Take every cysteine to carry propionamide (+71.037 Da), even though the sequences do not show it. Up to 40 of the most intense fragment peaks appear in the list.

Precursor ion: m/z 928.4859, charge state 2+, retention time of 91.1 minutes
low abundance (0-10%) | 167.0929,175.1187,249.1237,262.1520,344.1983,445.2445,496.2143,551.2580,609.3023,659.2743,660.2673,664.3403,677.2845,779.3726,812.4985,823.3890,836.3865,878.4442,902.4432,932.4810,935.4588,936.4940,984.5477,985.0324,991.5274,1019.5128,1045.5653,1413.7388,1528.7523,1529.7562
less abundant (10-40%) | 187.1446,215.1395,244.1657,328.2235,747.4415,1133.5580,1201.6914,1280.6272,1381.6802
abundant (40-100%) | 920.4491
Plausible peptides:
1. TLLFTFNVPGSGNTYPK [very strong, 99%]
PTMs: none
Chemical formula: C87H130N20O25
Error: +3.0 ppm
Intensity explained: 57%
Protein's organism: Homo sapiens
Measured neutral mass: 1854.957 Da
Order not shown by the fragments: T1-L2, G10-Y15, P16-K17
Identified fragments:
244.1657 → y2
823.3890 → y8
920.4491 → y9
1019.5128 → y10
1133.5580 → y11
1280.6272 → y12
1381.6802 → y13
1528.7523 → y14
215.1395 → b2
328.2235 → b3
902.4432 → y9-H2O
187.1446 → a2
249.1237 → int(FT)
1529.7562 → y14 isotope

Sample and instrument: Sample source (organism): Homo sapiens. Sample conditions: material: anti-Flag immunoprecipitate from whole-cell lysate; extract: Flag affinity pull-down, SDS-PAGE gel bands. Proteolysis was carried out with trypsin. The instrument in this experiment was Q Exactive HF; ions were fragmented by HCD.